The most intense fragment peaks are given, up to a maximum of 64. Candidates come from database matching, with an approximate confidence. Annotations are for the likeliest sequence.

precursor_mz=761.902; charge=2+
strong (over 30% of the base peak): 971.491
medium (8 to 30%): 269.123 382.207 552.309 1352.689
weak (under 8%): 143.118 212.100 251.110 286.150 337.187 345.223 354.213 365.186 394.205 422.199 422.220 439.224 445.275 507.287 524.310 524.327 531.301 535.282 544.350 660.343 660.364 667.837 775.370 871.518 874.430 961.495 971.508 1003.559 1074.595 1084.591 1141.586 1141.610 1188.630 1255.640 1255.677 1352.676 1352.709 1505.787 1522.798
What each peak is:
y3 +GIR: 345.22
y4 +W: 531.30
y5 +E: 660.34
y6 +D: 775.37
y7 +V: 874.43
y8 +P: 971.49
y11 +NGL: 1255.64
y12 +P: 1352.69
b4: 382.21
b5 +G: 439.22
b6 +L: 552.31
y12-H2O 2+: 667.84
b5-NH3: 422.20
b6-NH3: 535.28
a2: 143.12
a4: 354.21
prec: 1522.80
int(PN): 212.10
int(PNG): 269.12
Match: GLPNGLPVDEWGIR
Assignment confidence: toss-up
Runners-up: GIPNGLPVDEWGIR [toss-up]

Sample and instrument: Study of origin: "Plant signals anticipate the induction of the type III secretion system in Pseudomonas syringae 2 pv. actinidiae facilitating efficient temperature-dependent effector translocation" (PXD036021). Taxonomy: Pseudomonas syringae. Cleavage enzyme: trypsin. Spectra were acquired on TripleTOF 5600.